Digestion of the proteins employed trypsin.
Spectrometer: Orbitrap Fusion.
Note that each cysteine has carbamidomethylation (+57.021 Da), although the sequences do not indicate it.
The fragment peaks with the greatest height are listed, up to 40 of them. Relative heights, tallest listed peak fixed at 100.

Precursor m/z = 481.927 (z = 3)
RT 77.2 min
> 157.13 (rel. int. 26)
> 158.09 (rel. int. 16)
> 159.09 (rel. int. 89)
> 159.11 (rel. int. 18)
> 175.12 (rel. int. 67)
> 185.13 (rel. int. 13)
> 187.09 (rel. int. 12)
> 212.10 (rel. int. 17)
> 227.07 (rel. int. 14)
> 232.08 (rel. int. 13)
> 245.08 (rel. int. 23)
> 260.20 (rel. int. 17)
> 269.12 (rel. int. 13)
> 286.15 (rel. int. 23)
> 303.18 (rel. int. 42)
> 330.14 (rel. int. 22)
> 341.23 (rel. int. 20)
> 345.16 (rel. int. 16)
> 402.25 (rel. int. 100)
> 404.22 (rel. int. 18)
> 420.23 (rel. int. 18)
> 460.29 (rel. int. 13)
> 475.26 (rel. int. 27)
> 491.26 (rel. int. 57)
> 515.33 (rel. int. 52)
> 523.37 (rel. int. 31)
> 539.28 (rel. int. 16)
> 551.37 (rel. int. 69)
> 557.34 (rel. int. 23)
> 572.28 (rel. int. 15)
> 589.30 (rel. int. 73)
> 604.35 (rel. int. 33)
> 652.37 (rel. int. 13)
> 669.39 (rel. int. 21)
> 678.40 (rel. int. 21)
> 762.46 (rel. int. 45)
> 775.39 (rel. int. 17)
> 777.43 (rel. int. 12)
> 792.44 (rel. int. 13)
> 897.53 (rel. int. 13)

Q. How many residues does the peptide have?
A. 12 residues.

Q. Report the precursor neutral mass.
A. 1442.759 Da. Working: subtract the proton mass 1.00728 from the m/z, then multiply by 3.

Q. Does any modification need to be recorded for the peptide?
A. No.

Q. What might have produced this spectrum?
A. KELANLWNATQR
Est. probability: 99%

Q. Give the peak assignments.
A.
158.09: y1-NH3
159.09: imm(W)
175.12: y1
286.15: y2-NH3
303.18: y2
404.22: y3
475.26: y4
539.28: b5-NH3
572.28: y5-NH3
589.30: y5
652.37: b6-NH3
669.39: b6
775.39: y6
Probably co-isolated: LARPLPNYLVQR, charge 3, m/z 480.62; its peaks: b2 185.13, b3 341.23, y3 402.25, y4 515.33, b5 551.37, y5 678.40, b7 762.46, y6 792.44